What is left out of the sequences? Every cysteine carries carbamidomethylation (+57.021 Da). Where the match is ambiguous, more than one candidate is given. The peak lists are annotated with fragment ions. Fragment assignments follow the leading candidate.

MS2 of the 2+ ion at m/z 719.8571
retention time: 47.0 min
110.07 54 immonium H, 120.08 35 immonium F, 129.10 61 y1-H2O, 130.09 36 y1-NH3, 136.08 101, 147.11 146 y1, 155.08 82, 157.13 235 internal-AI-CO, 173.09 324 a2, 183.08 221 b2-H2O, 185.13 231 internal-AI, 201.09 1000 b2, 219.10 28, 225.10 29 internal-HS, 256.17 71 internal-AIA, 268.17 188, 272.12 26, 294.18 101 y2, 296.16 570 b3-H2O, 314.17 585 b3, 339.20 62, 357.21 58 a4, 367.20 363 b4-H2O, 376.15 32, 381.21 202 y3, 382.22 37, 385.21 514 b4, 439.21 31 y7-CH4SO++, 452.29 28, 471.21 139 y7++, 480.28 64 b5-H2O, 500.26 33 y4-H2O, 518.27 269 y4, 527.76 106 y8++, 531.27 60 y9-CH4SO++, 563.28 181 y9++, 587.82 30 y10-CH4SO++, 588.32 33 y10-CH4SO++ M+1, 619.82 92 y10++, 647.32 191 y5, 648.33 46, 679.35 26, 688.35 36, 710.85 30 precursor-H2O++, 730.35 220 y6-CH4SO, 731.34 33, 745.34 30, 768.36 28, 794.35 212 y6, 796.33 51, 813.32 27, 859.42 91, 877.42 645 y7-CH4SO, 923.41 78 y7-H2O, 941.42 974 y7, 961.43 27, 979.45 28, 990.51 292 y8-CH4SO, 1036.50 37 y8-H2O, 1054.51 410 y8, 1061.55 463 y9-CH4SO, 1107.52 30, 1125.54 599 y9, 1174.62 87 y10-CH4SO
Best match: EAIAIFM(ox)EHSFK
Posterior probability: 0.99
Modifications: oxidation on M7; Calculated mass: 1437.6962 Da; Precursor mass error: +2.4 ppm; Matched intensity: 91%; Backbone bonds with an ion: 10 of 11; Residues the ladder does not order: E1-A2

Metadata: Organism: Homo sapiens. enzyme=trypsin. MS2 fragmentation method: HCD.